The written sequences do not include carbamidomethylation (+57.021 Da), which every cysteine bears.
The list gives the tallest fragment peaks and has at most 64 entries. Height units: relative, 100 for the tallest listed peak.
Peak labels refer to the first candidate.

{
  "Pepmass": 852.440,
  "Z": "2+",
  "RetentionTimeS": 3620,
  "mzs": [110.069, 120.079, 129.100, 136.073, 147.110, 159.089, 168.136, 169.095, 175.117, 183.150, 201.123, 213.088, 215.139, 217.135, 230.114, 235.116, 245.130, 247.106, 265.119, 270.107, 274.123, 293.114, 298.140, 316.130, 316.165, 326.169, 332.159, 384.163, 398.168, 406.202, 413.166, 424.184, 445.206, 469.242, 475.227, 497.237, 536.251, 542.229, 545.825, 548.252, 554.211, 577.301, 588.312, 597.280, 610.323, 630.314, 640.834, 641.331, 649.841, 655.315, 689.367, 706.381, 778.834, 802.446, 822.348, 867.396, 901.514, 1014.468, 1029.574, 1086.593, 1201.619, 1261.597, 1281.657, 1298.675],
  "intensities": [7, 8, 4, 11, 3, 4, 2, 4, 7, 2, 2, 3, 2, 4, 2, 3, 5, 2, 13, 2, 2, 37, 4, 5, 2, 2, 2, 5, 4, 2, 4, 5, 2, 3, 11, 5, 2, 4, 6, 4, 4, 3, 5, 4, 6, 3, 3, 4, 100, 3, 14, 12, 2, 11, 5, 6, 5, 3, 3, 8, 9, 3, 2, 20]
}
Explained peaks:
475.227,y4
588.312,y5 +I
802.446,y7 +IT
901.514,y8 +V
1029.574,y9 +Q
1086.593,y10 +G
1201.619,y11 +D
1298.675,y12 +P
649.841,y12²⁺
706.381,y13²⁺ +L
293.114,b2 +YE
406.202,b3 +L
1281.657,y12-NH3
640.834,y12-H2O²⁺
641.331,y12-NH3²⁺
265.119,a2
213.088,int PD
215.139,int IT
270.107,int PDG
326.169,int LPD
398.168,int PDGQ
497.237,int PDGQV
610.323,int PDGQVI
Ranked matches:
1. YELPDGQVITIGNER: 99%
Modifications: none
Chemical formula: C74H118N20O26
Specificity: one end was not made by the enzyme

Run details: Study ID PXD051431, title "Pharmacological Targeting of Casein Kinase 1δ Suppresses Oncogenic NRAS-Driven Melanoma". The sample derives from Homo sapiens. Conditions of this sample: strain: SK-MEL-103; material: cells; treatment: bait: FLAG-S-NRAS Q61R; extract: tandem affinity purification (anti-FLAG then S-protein). Protease: trypsin. Fragmentation by HCD; spectra measured on Q Exactive.